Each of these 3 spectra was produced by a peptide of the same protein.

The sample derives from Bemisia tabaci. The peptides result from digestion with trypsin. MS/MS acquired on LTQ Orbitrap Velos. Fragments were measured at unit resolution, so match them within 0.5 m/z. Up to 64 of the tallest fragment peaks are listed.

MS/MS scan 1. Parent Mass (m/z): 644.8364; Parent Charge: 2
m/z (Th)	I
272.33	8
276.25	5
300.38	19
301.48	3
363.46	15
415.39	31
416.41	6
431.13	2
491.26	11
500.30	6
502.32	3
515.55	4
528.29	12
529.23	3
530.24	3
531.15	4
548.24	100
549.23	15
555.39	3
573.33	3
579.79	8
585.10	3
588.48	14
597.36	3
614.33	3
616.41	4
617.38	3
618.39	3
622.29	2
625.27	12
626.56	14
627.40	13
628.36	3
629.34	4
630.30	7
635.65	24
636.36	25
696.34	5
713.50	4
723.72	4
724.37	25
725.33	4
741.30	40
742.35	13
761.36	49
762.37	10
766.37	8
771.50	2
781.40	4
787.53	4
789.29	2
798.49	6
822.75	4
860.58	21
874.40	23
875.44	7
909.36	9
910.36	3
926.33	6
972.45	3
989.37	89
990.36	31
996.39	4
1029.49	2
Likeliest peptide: LWDLNVGQSTR [very strong]
Marked peaks:
548.24 y5
989.37 y9
761.36 y7
741.30 b6
990.36 y9 isotope
415.39 b3
724.37 b6-NH3
635.65 precursor-H2O²⁺
874.40 y8
300.38 b2
549.23 y5 isotope
588.48 y10²⁺
742.35 b6 isotope
625.27 b5-NH3
528.29 b4
491.26 y4
762.37 y7 isotope
909.36 b8-NH3
272.33 a2
875.44 y8 isotope
630.30 y6-NH3
500.30 a4
416.41 b3 isotope
926.33 b8
798.49 b7
276.25 y2
996.39 b9-NH3
531.15 y5-NH3
725.33 b6-NH3 isotope
629.34 y6-H2O
781.40 b7-NH3
529.23 b4 isotope
910.36 b8-NH3 isotope
972.45 y9-NH3
614.33 a5

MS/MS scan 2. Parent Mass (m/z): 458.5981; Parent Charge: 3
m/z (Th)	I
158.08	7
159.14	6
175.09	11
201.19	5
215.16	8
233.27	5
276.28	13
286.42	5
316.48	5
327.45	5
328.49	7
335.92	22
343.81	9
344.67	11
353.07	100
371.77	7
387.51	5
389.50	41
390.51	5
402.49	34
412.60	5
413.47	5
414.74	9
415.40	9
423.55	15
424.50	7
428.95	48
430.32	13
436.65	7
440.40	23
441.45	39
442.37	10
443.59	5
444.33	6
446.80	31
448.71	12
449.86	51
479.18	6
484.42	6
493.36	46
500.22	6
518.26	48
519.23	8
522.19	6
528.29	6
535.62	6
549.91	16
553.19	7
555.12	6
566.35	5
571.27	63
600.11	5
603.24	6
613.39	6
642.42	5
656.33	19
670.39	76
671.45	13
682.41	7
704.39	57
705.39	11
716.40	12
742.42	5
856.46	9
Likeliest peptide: DKTLIVWELTR [very strong]
Marked peaks:
353.07 y5²⁺
670.39 b6
571.27 b5
704.39 y5
428.95 b7²⁺
518.26 y4
493.36 b8²⁺
402.49 y6²⁺
335.92 b6²⁺
549.91 b9²⁺
276.28 y2
671.45 b6 isotope
175.09 y1
705.39 y5 isotope
343.81 y5-H2O²⁺
856.46 b7
519.23 y4 isotope
158.08 y1-NH3
500.22 y4-H2O

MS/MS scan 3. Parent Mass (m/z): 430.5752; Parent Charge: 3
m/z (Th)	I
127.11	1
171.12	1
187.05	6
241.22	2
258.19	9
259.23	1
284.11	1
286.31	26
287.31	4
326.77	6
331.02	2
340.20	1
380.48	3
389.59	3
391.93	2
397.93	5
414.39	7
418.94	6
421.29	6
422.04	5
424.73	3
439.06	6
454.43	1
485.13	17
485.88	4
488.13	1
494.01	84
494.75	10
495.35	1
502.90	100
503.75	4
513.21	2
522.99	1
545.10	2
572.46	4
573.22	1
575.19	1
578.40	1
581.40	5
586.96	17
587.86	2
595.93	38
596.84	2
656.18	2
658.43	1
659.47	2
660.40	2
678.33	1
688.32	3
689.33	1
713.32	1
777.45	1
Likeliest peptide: VWQVVSHAVHK [very strong]
Marked peaks:
502.90 y9²⁺
494.01 y9-H2O²⁺
595.93 y10²⁺
286.31 b2
586.96 y10-H2O²⁺
485.13 a4
494.75 b9-H2O²⁺
258.19 a2
414.39 b3
418.94 b7²⁺
439.06 y8²⁺
572.46 b10²⁺
424.73 precursor-H2O³⁺
660.40 y6-H2O

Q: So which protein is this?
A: Small ribosomal subunit protein RACK1 (BEMITA_LOCUS9236, A0A9P0AFK3).

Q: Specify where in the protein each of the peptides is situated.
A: DKTLIVWELTR (39-49), LWDLNVGQSTR (91-101), VWQVVSHAVHK (312-322).

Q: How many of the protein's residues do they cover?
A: 33 of 322 residues covered (10%).